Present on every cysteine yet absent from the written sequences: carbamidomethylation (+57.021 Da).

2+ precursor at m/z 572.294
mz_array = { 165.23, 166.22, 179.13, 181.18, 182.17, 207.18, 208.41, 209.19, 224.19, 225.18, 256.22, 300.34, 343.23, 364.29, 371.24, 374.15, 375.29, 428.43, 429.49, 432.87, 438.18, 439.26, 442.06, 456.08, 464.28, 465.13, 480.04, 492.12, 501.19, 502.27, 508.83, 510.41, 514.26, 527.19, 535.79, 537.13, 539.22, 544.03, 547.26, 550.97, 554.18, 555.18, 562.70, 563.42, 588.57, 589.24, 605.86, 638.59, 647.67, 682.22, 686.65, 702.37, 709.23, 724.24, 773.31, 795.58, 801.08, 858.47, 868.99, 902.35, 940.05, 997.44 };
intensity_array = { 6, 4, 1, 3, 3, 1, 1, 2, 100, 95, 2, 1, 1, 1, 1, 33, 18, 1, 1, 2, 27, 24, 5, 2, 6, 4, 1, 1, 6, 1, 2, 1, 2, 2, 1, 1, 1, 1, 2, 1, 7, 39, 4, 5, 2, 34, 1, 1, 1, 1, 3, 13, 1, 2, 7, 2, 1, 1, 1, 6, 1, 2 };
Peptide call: AAVEALPGCAGK
Posterior probability: 99%
Elemental formula: C48H82N14O16S | Monoisotopic mass: 1142.5754 Da | Matched intensity: 43% | Backbone bonds with an ion: 5 of 11
Peak assignments: 589.24 y6, 702.37 y7, 773.31 y8, 902.35 y9, 501.19 y10²⁺, 442.06 b5, 555.18 b6, 224.19 b3-H2O, 527.19 a6, 563.42 precursor-H2O²⁺

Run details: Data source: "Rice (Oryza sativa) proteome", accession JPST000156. Taxonomy: Oryza sativa. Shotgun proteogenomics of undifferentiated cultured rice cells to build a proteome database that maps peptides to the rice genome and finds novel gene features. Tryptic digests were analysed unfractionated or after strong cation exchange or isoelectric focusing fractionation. Sample conditions: material: undifferentiated cultured cells; extract: tryptic digest; fraction: IEF fraction 4. The protease here was trypsin. MS used: LTQ Orbitrap. The fragment scans are low resolution (about ±0.5 m/z).